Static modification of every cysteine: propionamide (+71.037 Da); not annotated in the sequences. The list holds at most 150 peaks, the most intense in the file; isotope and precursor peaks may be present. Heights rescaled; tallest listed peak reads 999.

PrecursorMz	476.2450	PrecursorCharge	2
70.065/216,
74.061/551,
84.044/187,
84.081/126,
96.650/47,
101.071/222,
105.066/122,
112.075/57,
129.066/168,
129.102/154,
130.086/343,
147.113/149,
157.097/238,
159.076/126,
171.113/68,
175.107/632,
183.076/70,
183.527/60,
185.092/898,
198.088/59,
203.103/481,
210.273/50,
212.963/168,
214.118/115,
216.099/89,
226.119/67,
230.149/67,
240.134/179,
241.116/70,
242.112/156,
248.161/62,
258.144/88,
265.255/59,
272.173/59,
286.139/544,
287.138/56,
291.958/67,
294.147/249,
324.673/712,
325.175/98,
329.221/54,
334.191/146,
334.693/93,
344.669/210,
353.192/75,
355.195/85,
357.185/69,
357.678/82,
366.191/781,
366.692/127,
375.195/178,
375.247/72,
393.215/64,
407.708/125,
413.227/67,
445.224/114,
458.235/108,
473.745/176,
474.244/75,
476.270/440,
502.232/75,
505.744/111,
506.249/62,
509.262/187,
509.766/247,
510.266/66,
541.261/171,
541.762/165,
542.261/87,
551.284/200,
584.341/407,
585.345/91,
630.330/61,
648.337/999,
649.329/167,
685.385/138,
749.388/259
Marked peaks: 70.065 = imm P, 74.061 = a1, 84.081 = imm K-NH3, 129.102 = y1-H2O, 130.086 = y1-NH3, 147.113 = y1, 159.076 = int(SA), 171.113 = int(AV), 175.107 = a2, 185.092 = b2-H2O, 203.103 = b2, 230.149 = y2-CH4SO, 240.134 = int(SAV-H2O), 258.144 = int(SAV), 286.139 = b3-H2O, 294.147 = y2, 324.673 = y6++, 325.175 = y6++ iso1, 355.195 = int(PSAV), 366.191 = y7-H2O++, 366.692 = y7-H2O++ iso1, 375.195 = y7++, 393.215 = y3, 502.232 = int(PSAVM[Oxidation]), 541.261 = b6-H2O, 542.261 = b6-H2O iso1, 551.284 = y5, 584.341 = y6-CH4SO, 585.345 = y6-CH4SO iso1, 630.330 = y6-H2O, 648.337 = y6, 685.385 = y7-CH4SO, 749.388 = y7
Best match: TTTPSAVM[Oxidation]K (confidence 0.99)
Chemical formula: C39H70N10O15S
Calculated mass: 950.4743 Da
Precursor error: +1.2 ppm
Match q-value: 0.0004
Protein's organism: Bos taurus
Order not fixed by the main ion series: S5-A6

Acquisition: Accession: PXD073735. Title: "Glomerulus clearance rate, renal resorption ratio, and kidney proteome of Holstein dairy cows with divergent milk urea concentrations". The sample is from Bos taurus. Recorded for this sample: strain: German Holstein; material: kidney cortex and medulla; medium: total mixed ration, 15% crude protein. Protease for the digest: trypsin. Source instrument: Q Exactive HF.